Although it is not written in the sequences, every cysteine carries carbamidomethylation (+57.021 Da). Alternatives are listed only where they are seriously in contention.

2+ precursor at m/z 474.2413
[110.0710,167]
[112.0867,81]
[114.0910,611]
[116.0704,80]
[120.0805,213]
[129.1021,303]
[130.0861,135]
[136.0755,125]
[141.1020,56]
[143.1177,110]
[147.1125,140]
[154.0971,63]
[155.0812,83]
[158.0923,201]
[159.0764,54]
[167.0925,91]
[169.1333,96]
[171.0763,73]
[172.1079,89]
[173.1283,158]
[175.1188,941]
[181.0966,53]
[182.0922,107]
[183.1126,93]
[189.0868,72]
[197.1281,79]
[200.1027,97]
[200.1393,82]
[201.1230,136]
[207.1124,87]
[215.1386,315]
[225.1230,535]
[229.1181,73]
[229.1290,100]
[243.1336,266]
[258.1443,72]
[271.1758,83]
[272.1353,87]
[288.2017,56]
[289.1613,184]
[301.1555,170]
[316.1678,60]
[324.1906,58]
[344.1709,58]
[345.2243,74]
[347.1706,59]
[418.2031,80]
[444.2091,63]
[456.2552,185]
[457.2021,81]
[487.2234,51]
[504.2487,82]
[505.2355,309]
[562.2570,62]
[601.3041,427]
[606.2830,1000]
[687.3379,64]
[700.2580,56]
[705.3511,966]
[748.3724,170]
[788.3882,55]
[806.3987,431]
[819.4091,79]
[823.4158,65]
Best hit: (ac)-VTVTSEGGR
Probability correct: 99%
Molecular formula: C38H66N12O16 | Theoretical neutral mass: 946.4720 Da | Precursor mass error: -4.1 ppm | Intensity explained: 61% | From protein: Basement membrane-specific heparan sulfate proteoglycan core protein (HSPG2, P98160) | Protein positions: 453-461 | Protein's organism: Homo sapiens | Observed mass: 946.468 Da | Stretches of unproven order: none
Assignments:
112.0867	R-NH3 immonium
114.0910	a1
158.0923	y1-NH3
171.0763	int TS-H2O
173.1283	int TV-CO
175.1188	y1
183.1126	int TV-H2O
189.0868	int TS
201.1230	int TV
215.1386	a2
225.1230	b2-H2O
243.1336	b2
272.1353	y3-NH3
289.1613	y3
324.1906	b3-H2O
344.1709	y7-H2O^2
418.2031	y4
487.2234	y5-H2O
505.2355	y5
606.2830	y6
687.3379	y7-H2O
705.3511	y7
788.3882	y8-H2O
806.3987	y8

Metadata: Sample source (organism): Homo sapiens. The sample: clinical group: histologically normal; time: adult; material: urinary bladder; extract: SDS-PAGE gel protein fractionation; method: gel fractionation, LTQ Orbitrap Elite; fraction: 11. Proteolysis: trypsin. Fragmentation | HCD.